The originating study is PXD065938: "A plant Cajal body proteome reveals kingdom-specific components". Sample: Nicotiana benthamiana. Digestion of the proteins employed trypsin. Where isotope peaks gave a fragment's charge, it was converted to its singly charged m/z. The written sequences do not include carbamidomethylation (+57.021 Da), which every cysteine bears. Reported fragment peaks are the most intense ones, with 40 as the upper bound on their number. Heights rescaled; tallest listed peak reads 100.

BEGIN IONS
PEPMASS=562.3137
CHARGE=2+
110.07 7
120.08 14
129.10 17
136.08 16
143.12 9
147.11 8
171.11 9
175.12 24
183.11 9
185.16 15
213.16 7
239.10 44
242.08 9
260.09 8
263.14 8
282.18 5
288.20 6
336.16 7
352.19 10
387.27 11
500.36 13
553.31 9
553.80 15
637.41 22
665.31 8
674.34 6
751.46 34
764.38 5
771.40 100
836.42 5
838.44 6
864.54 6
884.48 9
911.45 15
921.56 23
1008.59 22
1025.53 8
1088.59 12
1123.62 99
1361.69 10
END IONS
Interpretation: DSGLNHIVIR
Assignment confidence: 99%
PTMs: none; Chemical formula: C48H82N16O15; Calculated monoisotopic mass: 1122.6146 Da; Error: -1.5 ppm; Bonds covered: 9 of 9; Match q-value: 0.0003; Precursor neutral mass: 1122.613 Da; Order not shown by the fragments: none
Fragment matches:
110.07 → H immonium
175.12 → y1
242.08 → b3-H2O
260.09 → b3
288.20 → y2
387.27 → y3
500.36 → y4
553.31 → precursor-H2O 2+
553.80 → precursor-NH3 2+
637.41 → y5
751.46 → y6
836.42 → b8
864.54 → y7
921.56 → y8
1008.59 → y9
1123.62 → precursor